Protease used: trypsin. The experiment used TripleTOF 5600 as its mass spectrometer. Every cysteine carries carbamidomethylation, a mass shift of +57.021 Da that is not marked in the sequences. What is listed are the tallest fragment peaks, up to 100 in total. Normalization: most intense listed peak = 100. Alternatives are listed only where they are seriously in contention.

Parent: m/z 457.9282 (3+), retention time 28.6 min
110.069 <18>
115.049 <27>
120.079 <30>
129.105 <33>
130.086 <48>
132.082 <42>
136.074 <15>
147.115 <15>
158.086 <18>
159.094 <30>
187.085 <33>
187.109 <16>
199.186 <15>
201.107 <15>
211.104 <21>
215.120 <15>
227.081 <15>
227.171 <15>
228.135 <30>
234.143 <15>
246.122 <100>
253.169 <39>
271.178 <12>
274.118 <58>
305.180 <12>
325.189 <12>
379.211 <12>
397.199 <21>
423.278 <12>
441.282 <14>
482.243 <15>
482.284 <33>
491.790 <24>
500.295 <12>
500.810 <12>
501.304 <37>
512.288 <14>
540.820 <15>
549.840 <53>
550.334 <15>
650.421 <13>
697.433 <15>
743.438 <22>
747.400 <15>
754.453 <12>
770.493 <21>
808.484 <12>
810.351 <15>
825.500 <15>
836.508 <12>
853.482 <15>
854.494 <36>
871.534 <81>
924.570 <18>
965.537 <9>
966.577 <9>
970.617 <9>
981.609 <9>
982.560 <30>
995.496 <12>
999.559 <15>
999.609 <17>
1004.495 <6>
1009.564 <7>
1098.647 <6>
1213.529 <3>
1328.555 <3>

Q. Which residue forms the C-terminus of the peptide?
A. K, that is, lysine.

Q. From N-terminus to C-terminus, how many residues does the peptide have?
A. Number of residues: 12.

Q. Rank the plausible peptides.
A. SWVQTLRPVSAK
ID confidence: 0.99

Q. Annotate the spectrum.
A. {"246.122": "a2", "871.534": "y8", "274.118": "b2", "549.840": "y10 2+", "130.086": "y1-NH3", "501.304": "y5", "854.494": "y8-NH3", "228.135": "internal VQ", "982.560": "y9-NH3", "159.094": "imm. W", "491.790": "y9-NH3 2+", "770.493": "y7", "999.609": "y9", "187.109": "internal VS", "853.482": "b7-H2O", "147.115": "y1", "540.820": "y10-H2O 2+", "500.295": "y9 2+", "305.180": "y3", "1098.647": "y10"}